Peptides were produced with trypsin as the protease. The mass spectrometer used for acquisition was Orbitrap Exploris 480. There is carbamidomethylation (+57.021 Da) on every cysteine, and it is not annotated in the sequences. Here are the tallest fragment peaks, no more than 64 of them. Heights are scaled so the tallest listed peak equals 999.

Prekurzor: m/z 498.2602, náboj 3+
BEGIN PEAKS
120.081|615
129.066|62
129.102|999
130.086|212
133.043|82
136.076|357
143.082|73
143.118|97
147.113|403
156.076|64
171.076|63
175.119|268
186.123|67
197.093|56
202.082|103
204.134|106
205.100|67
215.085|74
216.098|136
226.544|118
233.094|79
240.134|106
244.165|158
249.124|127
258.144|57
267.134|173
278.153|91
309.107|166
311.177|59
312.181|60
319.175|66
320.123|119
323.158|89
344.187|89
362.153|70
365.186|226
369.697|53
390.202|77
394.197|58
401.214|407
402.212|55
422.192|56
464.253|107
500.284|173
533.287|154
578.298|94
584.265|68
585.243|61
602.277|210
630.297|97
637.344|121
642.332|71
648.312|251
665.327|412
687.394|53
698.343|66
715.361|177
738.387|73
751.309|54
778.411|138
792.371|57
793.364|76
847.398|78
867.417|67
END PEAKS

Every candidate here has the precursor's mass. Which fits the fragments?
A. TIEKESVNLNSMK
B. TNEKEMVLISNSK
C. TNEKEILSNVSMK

C

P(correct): 99%
Matched peaks: y1 (147.113); y2 (278.153); y3 (365.186); y4 (464.253); y5 (578.298); y6 (665.327); y7 (778.411); b2 (216.098); b5 (602.277); b6 (715.361); y1-H2O (129.102); y1-NH3 (130.086); b5-H2O (584.265)